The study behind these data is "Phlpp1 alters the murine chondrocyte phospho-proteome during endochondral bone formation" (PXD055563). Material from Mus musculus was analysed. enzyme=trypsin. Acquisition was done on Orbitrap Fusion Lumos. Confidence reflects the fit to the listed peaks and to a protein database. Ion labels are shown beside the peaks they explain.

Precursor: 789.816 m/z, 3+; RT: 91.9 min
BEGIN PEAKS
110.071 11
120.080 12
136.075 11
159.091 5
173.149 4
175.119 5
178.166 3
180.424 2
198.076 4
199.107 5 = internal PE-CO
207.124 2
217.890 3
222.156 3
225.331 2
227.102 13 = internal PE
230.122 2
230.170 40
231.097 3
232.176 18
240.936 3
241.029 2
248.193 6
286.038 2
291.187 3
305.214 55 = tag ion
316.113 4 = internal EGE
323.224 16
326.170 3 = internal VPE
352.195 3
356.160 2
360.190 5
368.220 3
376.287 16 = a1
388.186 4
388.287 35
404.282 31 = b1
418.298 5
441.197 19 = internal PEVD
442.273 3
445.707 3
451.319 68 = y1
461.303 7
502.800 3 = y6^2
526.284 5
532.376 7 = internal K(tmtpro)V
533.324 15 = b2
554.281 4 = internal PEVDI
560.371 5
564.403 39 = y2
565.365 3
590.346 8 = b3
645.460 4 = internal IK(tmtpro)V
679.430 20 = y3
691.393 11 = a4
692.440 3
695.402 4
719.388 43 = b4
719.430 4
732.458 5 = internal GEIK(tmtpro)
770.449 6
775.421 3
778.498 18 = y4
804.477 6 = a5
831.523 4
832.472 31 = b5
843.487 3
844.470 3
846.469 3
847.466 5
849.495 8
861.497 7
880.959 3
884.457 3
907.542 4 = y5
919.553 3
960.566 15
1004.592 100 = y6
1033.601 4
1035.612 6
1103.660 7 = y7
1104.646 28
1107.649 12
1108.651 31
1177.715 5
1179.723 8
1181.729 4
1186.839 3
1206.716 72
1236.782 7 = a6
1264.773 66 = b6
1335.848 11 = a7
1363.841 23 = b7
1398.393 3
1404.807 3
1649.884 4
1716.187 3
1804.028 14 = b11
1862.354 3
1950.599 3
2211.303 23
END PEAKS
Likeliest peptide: (tmtpro)-VEGEIK(tmtpro)VPEVDIK(tmtpro)
Estimated confidence: confident
Alternative assignments: n/a
Modified residues: a TMTpro tag on the N-terminus, a TMTpro tag on K6 and a TMTpro tag on K13 | Calculated monoisotopic mass: 2366.4242 Da | Residues whose order the peaks leave open: none